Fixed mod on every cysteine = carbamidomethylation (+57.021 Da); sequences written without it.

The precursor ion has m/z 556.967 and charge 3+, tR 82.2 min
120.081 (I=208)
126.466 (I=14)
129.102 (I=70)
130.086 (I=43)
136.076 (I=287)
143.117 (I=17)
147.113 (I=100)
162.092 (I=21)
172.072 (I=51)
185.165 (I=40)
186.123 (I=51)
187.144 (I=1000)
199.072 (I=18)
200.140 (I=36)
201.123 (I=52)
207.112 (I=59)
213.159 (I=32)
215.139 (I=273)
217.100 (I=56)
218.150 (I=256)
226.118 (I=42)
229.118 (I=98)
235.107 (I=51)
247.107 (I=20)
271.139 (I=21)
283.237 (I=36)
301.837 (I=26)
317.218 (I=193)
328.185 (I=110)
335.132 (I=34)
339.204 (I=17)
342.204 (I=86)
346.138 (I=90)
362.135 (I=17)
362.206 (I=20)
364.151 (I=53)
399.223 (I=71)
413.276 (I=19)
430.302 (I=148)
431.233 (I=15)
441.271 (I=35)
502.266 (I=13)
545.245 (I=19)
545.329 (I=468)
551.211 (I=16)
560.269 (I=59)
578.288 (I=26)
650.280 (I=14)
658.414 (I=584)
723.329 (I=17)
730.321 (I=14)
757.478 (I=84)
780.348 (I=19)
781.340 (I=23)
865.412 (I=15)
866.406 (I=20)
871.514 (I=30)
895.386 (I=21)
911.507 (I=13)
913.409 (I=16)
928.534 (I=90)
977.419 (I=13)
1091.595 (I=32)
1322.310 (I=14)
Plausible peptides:
  TIFSEYGNVIDIVAK (prob. 99%)
Theoretical neutral mass: 1667.8770 Da
Explained intensity: 91%
Cleavages seen: 12 of 14
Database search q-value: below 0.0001
From protein: RRM domain-containing protein (SMACR_03799, A0A8S9A352)
Observed mass: 1667.879 Da
Order not shown by the fragments: T1-I2, S4-E5
Ions assigned: imm(F) = 120.08 | y1-18 = 129.10 | y1-17 = 130.09 | imm(Y) = 136.08 | y1 = 147.11 | int(GN) = 172.07 | int(VI-28) = 185.17 | a2 = 187.14 | y2-18 = 200.14 | y2-17 = 201.12 | int(FS-28) = 207.11 | int(VI) = 213.16 | b2 = 215.14 | y2 = 218.15 | int(ID) = 229.12 | int(FS) = 235.11 | int(GNV) = 271.14 | y3 = 317.22 | int(VID) = 328.19 | int(YGN) = 335.13 | int(IDI) = 342.20 | int(FSE-18) = 346.14 | b3 = 362.21 | int(FSE) = 364.15 | int(DIVA) = 399.22 | y4-17 = 413.28 | y4 = 430.30 | b4-18 = 431.23 | int(VIDI) = 441.27 | y5 = 545.33 | b5-18 = 560.27 | b5 = 578.29 | y6 = 658.41 | b6-18 = 723.33 | y7 = 757.48 | b7-18 = 780.35 | y8 = 871.51 | b8-17 = 895.39 | y9-17 = 911.51 | y9 = 928.53 | y10 = 1091.60

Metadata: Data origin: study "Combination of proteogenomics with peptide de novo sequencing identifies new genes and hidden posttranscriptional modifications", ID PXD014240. Derived from Sordaria macrospora. Sample conditions: strain: R19027 (wild type); genotype: wild type; genome: PRJNA391581; material: mycelium; time: 7 days; medium: BMM liquid medium; method: trypsin digestion, pH 8. The protease used was trypsin.